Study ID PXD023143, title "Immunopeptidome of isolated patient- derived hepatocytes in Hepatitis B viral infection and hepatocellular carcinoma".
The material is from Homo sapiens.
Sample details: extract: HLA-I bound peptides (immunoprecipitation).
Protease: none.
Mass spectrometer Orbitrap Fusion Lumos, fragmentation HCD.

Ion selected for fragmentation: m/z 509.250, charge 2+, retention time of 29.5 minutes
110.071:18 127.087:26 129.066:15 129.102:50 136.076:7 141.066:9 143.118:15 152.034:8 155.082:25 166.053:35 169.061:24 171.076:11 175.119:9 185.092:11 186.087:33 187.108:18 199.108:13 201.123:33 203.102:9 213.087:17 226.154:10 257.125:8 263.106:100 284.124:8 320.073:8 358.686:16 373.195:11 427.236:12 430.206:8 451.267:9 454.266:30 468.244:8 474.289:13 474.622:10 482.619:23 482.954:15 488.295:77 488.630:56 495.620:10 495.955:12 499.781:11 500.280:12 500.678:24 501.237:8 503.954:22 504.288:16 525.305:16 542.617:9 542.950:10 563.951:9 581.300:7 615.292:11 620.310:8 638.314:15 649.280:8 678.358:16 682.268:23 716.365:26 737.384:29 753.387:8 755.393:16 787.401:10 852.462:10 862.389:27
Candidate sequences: {"ETAPKEVPM[+15.9949]": "99%"}
Molecular formula: C43H72N10O16S
Matched intensity: 28%
Protein match: Ribosome-binding protein 1 (RRBP1, Q9P2E9)
Residues: 171-179
Precursor neutral mass: 1016.485 Da
Marked peaks: 263.106 = y_2+ | 166.053 = y_1+ | 454.266 = internal PKEV | 737.384 = b_7-H2O+ | 716.365 = y_6+ | 213.087 = b_2-H2O+ | 358.686 = y_6++ | 755.393 = b_7+ | 638.314 = b_6-H2O+ | 199.108 = y_2-CH4SO+ | 787.401 = y_7+ | 203.102 = a_2+ | 284.124 = b_3-H2O+